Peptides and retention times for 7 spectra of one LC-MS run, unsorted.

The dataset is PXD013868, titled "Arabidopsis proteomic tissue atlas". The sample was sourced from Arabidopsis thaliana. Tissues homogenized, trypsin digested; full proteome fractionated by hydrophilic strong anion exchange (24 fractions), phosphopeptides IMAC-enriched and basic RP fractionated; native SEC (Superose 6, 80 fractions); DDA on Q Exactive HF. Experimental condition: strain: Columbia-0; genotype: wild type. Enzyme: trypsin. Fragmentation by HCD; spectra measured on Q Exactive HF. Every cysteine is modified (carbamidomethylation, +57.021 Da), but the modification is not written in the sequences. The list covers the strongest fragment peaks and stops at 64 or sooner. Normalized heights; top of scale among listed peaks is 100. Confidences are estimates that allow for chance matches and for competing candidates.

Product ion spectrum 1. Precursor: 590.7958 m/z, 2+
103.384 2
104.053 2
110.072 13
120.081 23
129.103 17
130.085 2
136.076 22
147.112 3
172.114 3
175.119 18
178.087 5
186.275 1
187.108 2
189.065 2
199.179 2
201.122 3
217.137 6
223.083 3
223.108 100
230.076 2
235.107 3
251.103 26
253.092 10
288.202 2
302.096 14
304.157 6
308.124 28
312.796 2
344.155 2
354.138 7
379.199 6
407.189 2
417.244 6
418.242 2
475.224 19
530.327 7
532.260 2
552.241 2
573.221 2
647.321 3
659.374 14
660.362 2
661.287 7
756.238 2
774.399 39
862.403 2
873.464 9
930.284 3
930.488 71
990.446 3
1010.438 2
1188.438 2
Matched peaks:
y1: 175.119
y2: 304.157
y3: 417.244
y4: 530.327
y5: 659.374
y6: 774.399
y7: 873.464
y8: 930.488
b2: 251.103
b3: 308.124
b4: 407.189
a2: 223.108
a4: 379.199
immonium Y: 136.076
Candidate: SYGVDELLER
How sure: confident
Competing matches: none
Recorded at 76.4 min

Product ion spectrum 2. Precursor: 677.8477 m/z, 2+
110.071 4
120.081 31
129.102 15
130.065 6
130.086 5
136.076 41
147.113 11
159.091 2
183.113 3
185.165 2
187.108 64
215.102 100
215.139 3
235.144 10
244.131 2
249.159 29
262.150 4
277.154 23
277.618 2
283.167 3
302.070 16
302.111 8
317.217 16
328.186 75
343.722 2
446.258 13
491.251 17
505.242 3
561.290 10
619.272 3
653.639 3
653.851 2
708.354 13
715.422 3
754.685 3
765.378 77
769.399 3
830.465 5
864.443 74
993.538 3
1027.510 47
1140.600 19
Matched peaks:
y1: 147.113
y3: 317.217
y4: 446.258
y5: 561.290
y6: 708.354
y7: 765.378
y8: 864.443
y9: 1027.510
y10: 1140.600
b2: 215.102
b3: 328.186
b4: 491.251
y1-H2O: 129.102
y1-NH3: 130.086
a2: 187.108
internal LY-CO: 249.159
internal LY: 277.154
immonium F: 120.081
immonium Y: 136.076
Candidate: DVLYVGFDEGIK
How sure: confident
Competing matches: none
Recorded at 87.6 min

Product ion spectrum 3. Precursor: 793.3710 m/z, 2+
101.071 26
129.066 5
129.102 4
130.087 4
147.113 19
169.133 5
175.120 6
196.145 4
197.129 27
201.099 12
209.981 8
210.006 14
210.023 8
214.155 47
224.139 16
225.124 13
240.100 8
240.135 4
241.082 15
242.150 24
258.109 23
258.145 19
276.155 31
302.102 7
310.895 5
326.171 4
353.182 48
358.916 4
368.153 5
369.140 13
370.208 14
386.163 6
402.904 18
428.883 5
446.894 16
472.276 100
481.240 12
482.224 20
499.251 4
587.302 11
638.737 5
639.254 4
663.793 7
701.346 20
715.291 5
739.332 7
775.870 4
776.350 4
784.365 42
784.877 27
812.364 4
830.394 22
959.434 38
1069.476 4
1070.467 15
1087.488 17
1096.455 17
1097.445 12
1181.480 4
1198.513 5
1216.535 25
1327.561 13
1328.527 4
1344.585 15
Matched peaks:
y1: 147.113
y2: 276.155
y4: 472.276
y5: 587.302
y6: 701.346
y7: 830.394
y8: 959.434
y9: 1087.488
y10: 1216.535
y11: 1344.585
b2: 242.150
b3: 370.208
b4: 499.251
y1-H2O: 129.102
y1-NH3: 130.087
y2-H2O: 258.145
y9-H2O: 1069.476
y9-NH3: 1070.467
y10-H2O: 1198.513
y11-NH3: 1327.561
y11-H2O^2: 663.793
b2-H2O: 224.139
b2-NH3: 225.124
b3-NH3: 353.182
b4-H2O: 481.240
b4-NH3: 482.224
b6-NH3: 739.332
b9-H2O: 1096.455
b9-NH3: 1097.445
a1: 101.071
a2: 214.155
p-H2O^2: 784.365
internal PV-CO: 169.133
internal PV: 197.129
internal QE-H2O: 240.100
internal QE: 258.109
internal PVE: 326.171
internal QEQ-H2O: 368.153
internal QEQ: 386.163
Candidate: QLQEQEENDPVEK
How sure: confident
Competing matches: none
Recorded at 33.3 min

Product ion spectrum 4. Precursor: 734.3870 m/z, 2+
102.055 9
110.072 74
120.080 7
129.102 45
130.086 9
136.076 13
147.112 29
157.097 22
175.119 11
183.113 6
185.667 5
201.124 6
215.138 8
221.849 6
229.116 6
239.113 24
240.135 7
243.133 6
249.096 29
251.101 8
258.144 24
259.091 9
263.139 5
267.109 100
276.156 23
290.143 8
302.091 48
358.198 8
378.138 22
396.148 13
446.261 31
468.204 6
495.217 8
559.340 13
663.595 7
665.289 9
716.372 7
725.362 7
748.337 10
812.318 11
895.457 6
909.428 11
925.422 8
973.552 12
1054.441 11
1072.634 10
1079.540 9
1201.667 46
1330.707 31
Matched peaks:
y1: 147.112
y2: 276.156
y4: 446.261
y5: 559.340
y9: 973.552
y10: 1072.634
y11: 1201.667
y12: 1330.707
b2: 267.109
b3: 396.148
b4: 495.217
b8: 909.428
b10: 1079.540
y1-H2O: 129.102
y1-NH3: 130.086
y2-H2O: 258.144
b2-H2O: 249.096
b3-H2O: 378.138
a2: 239.113
internal VT-H2O: 183.113
internal VT: 201.124
internal EL-CO: 215.138
internal EV: 229.116
internal EL: 243.133
internal EE: 259.091
immonium E: 102.055
immonium H: 110.072
Candidate: HEEVTELALGLEK
How sure: confident
Competing matches: none
Recorded at 73.1 min

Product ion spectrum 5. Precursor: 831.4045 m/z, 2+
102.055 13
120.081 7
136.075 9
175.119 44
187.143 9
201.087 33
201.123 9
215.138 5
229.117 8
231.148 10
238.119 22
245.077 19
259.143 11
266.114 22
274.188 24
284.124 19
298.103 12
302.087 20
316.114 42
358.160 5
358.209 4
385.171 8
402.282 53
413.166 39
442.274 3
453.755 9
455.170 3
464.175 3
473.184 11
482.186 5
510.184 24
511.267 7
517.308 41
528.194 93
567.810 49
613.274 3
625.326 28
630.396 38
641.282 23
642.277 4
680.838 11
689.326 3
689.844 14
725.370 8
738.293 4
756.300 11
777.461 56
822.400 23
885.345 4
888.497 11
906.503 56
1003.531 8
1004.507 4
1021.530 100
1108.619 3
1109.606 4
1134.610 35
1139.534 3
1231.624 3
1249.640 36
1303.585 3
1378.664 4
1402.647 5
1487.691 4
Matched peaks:
y1: 175.119
y2: 274.188
y3: 402.282
y4: 517.308
y5: 630.396
y6: 777.461
y7: 906.503
y7^2: 453.755
y8: 1021.530
y8^2: 511.267
y9: 1134.610
y9^2: 567.810
y10: 1249.640
y10^2: 625.326
y11^2: 689.844
y12^2: 725.370
b3: 284.124
b4: 413.166
b5: 528.194
b6: 641.282
b7: 756.300
b8: 885.345
b13: 1487.691
y7-H2O: 888.497
y8-H2O: 1003.531
y8-NH3: 1004.507
y10-H2O: 1231.624
y11-H2O^2: 680.838
b3-H2O: 266.114
b5-H2O: 510.184
b7-H2O: 738.293
a4: 385.171
p-H2O^2: 822.400
internal AE: 201.087
internal DL-CO: 201.123
internal DL: 229.117
internal ED: 245.077
internal AED-H2O: 298.103
internal AED: 316.114
internal EDL: 358.160
internal EDLD: 473.184
immonium E: 102.055
immonium F: 120.081
Candidate: (pyro)-QTAEDLDEFLDKVR
How sure: confident
Competing matches: none
Recorded at 102.6 min

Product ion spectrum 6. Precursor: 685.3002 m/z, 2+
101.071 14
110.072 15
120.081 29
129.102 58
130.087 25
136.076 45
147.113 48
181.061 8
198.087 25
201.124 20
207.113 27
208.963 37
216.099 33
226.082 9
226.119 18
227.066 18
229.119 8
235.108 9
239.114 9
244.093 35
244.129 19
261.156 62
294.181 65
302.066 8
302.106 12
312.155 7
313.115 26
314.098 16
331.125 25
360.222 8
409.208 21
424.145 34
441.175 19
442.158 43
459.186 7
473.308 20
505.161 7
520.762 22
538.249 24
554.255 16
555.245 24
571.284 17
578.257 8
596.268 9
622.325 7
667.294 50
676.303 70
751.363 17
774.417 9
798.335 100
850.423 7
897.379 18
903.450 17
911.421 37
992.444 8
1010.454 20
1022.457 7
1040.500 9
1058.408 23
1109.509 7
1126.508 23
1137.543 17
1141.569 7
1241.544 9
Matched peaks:
y1: 147.113
y2: 294.181
y3: 409.208
y4: 538.249
y5: 667.294
y6: 798.335
y7: 911.421
y9: 1126.508
y10: 1241.544
b2: 244.093
b3: 331.125
b4: 459.186
y1-H2O: 129.102
y1-NH3: 130.087
y8-NH3: 1022.457
b2-H2O: 226.082
b2-NH3: 227.066
b3-H2O: 313.115
b3-NH3: 314.098
b4-H2O: 441.175
b4-NH3: 442.158
b5-H2O: 554.255
b5-NH3: 555.245
b9-H2O: 1058.408
a1: 101.071
a2: 216.099
p-H2O^2: 676.303
internal MEED: 505.161
immonium F: 120.081
Candidate: QDSQIMEEDFK
How sure: confident
Competing matches: none
Recorded at 58.2 min

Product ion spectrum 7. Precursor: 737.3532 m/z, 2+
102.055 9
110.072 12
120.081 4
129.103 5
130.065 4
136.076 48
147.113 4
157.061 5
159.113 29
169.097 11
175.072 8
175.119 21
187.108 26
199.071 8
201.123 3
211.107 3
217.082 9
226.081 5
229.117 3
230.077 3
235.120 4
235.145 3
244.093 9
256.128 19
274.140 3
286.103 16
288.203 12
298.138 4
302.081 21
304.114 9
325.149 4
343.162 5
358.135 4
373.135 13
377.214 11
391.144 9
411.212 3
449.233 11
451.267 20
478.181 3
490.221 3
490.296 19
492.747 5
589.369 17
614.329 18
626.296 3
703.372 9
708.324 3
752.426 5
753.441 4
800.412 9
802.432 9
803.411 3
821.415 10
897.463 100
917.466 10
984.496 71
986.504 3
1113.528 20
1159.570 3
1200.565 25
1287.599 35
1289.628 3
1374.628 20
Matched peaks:
y1: 175.119
y2: 288.203
y3: 451.267
y4: 614.329
y5: 800.412
y6: 897.463
y6^2: 449.233
y7: 984.496
y7^2: 492.747
y8: 1113.528
y9: 1200.565
y10: 1287.599
y11: 1374.628
b2: 187.108
b3: 274.140
b5: 490.221
b2-H2O: 169.097
b3-H2O: 256.128
b4-H2O: 343.162
a2: 159.113
internal SS-H2O: 157.061
internal SS: 175.072
internal SE-H2O: 199.071
internal SE: 217.082
internal SSE-H2O: 286.103
internal SSE: 304.114
internal SSSE: 391.144
internal WYYL: 626.296
immonium E: 102.055
immonium Y: 136.076
Candidate: VSSSESPWYYLR
How sure: confident
Competing matches: none
Recorded at 85.2 min